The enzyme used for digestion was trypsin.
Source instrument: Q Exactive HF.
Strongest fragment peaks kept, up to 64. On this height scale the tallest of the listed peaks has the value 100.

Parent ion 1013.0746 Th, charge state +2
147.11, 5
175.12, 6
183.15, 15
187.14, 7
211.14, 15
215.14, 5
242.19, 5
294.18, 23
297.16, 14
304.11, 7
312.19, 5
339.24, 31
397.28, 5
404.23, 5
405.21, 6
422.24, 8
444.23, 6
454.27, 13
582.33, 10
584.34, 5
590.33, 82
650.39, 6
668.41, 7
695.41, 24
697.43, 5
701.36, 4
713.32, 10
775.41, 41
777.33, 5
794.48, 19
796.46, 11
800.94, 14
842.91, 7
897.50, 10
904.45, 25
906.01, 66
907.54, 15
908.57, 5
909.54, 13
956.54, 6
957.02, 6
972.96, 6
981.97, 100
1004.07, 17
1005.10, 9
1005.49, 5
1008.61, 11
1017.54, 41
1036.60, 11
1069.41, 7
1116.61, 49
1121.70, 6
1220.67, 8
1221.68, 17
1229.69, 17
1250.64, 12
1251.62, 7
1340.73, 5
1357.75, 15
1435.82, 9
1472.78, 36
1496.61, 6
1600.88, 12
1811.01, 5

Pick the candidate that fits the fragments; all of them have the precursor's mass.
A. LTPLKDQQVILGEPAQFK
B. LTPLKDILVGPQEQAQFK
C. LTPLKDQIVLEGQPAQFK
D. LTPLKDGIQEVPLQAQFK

Option C.

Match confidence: confident, 99%
Peak identities:
147.11,y1
294.18,y2
422.24,y3
590.33,y5
775.41,y7
904.45,y8
1017.54,y9
1116.61,y10
1229.69,y11
1357.75,y12
1472.78,y13
1600.88,y14
800.94,y14(2+)
1811.01,y16
906.01,y16(2+)
956.54,y17(2+)
215.14,b2
312.19,b3
796.46,b7
909.54,b8
1008.61,b9
1121.70,b10
1435.82,b13
404.23,y3-18
405.21,y3-17
701.36,y6-17
1340.73,y12-17
897.50,y16-17(2+)
650.39,b6-18
187.14,a2
1004.07,precursor-18(2+)
183.15,PL-28 internal
211.14,PL internal
242.19,LK internal
297.16,QPA internal
339.24,PLK internal
444.23,PAQF internal
454.27,PLKD internal
582.33,PLKDQ internal
695.41,PLKDQI internal